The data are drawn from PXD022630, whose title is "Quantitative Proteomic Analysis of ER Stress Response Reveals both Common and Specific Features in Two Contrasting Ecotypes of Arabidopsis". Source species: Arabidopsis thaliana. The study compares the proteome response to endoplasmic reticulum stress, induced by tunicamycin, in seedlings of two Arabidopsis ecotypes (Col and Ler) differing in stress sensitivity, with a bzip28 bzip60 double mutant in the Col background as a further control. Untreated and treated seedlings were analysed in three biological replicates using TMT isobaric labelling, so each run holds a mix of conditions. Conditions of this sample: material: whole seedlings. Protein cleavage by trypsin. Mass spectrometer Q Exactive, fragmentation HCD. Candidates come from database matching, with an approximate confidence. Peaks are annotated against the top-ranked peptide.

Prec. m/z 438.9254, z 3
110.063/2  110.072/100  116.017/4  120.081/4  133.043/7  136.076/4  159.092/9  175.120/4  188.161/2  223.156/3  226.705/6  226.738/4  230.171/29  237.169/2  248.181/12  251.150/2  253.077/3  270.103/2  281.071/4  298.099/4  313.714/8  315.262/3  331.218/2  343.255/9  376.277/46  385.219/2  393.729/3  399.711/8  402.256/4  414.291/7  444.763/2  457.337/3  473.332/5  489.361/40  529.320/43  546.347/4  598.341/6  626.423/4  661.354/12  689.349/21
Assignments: 376.277 (y1 +K(tmt)), 489.361 (y2 +L), 626.423 (y3 +H), 313.714 (y3++), 393.729 (y4++ +C(cam)), 343.255 (b1 +(tmt)-L), 414.291 (b2 +A), 529.320 (b3 +D), 689.349 (b4 +C(cam)), 385.219 (y4-NH3++), 315.262 (a1), 661.354 (a4), 223.156 (int. HL-CO), 251.150 (int. HL), 270.103 (int. C(cam)H-CO), 298.099 (int. C(cam)H), 110.072 (H immonium), 133.043 (C(cam) immonium), 230.171 (whole tag)
Putative peptide: (tmt)-LADC(cam)HLK(tmt) (90%)
Error: +0.9 ppm; Neutral mass: 1313.754 Da; Order not shown by the fragments: none